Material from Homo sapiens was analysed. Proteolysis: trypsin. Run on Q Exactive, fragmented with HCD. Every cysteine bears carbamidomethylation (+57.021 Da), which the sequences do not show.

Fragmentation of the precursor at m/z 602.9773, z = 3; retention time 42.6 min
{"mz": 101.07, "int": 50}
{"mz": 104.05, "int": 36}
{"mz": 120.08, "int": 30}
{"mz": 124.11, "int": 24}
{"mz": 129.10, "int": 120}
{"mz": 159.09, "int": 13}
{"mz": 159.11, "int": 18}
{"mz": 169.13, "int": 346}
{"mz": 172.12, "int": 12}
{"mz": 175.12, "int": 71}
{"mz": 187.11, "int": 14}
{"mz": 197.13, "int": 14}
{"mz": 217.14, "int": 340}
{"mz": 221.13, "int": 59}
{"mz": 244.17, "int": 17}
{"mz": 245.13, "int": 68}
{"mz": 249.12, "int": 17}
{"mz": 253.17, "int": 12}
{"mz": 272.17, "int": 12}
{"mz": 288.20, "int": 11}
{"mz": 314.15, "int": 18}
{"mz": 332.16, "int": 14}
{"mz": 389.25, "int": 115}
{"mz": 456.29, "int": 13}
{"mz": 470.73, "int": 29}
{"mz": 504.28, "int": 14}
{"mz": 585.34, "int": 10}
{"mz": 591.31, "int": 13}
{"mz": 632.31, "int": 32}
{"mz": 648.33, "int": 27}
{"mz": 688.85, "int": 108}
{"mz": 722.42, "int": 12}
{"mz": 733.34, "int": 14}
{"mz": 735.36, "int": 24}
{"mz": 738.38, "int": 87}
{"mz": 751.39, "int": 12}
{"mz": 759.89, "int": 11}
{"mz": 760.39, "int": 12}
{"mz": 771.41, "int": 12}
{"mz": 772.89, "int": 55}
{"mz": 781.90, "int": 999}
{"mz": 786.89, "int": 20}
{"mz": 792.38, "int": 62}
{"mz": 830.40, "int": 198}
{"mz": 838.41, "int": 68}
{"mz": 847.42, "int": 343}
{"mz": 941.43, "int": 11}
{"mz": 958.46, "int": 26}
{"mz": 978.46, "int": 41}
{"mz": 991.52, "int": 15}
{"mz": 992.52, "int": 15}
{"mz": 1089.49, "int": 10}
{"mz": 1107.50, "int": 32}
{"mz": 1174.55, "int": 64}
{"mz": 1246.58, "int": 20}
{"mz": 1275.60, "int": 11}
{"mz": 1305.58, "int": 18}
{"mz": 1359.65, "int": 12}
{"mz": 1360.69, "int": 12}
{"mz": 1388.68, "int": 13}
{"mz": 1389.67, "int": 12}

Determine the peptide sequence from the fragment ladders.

Precursor: m/z 602.9773; charge: 3+; neutral mass: 1805.910 Da.

Starting from water plus a proton (19.018), the y series reads from the C-terminus:
y1 175.12: +156.10 = R
y2 288.20: +113.08 = L/I
y3 389.25: +101.05 = T
y4 504.28: +115.03 = D
y5 591.31: +87.03 = S
y6 648.33: +57.02 = G
y7 735.36: +87.03 = S
y8 792.38: +57.02 = G
y9 978.46: +186.08 = W
y10 1107.50: +129.04 = E
Remaining mass between the last y ion and MH+: 699.42 = a gap that this step does not resolve

Take a proton (1.007) as the start and read the b series from the N-terminus:
b2 245.13: +244.12 = possibly F + P, or L/I + M (order not shown)
b3 332.16: +87.03 = S

b 332.16 plus y 1107.50 differs from the neutral mass plus two protons by 368.26 = a gap that this step does not resolve

The steps fix [gap 244.12]S[gap 368.26]EWGSGSDTLR, where a mass stands for residues that they leave open. I and L are not distinguished.

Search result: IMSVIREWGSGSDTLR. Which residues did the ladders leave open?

244.12: IM, 244.125 by calculation
368.26: VIR, 368.254 by calculation
The peptide's calculated mass is 1805.909 Da.

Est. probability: 99%
Explained peaks: 175.12 y1 | 288.20 y2 | 389.25 y3 | 504.28 y4 | 591.31 y5 | 648.33 y6 | 735.36 y7 | 792.38 y8 | 978.46 y9 | 1107.50 y10 | 632.31 y11(2+) | 688.85 y12(2+) | 738.38 y13(2+) | 781.90 y14(2+) | 847.42 y15(2+) | 245.13 b2 | 332.16 b3 | 1089.49 y10-H2O | 1246.58 y11-NH3 | 1359.65 y12-NH3 | 772.89 y14-H2O(2+) | 838.41 y15-H2O(2+) | 314.15 b3-H2O | 217.14 a2 | 159.11 internal SV-CO | 187.11 internal SV | 456.29 internal SVIR | 104.05 imm(M) | 159.09 imm(W)